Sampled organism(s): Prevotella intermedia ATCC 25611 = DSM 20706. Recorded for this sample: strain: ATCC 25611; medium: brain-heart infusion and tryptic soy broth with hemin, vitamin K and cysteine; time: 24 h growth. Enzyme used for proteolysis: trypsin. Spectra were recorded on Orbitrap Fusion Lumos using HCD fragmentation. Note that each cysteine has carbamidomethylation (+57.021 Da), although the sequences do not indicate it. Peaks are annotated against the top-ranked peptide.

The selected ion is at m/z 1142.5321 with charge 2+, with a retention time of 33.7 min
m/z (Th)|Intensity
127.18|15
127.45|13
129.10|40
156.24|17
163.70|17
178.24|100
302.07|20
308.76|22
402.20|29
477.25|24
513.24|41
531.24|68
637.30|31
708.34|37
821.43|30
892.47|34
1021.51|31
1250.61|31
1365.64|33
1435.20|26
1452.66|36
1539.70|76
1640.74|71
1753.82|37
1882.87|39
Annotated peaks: 1539.70: y14+, 1640.74: y15+, 531.24: b5+, 513.24: b5-H2O+, 1882.87: y17+, 708.34: y6+, 1753.82: y16+, 1452.66: y13+, 892.47: y8+, 1365.64: y12+, 1021.51: y9+, 637.30: y5+, 1250.61: y11+, 821.43: y7+, 402.20: b4+
Peptide candidates:
- SADKEITSSDQTEALASFNNR | confident
Formula: C93H150N28O39
Calculated monoisotopic mass: 2283.0615 Da
Mass error: -5.2 ppm
Share of listed intensity explained: 68%
Bonds covered: 12 of 20
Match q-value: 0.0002
Residues whose order the peaks leave open: S1-K4, Q11-T12, S17-R21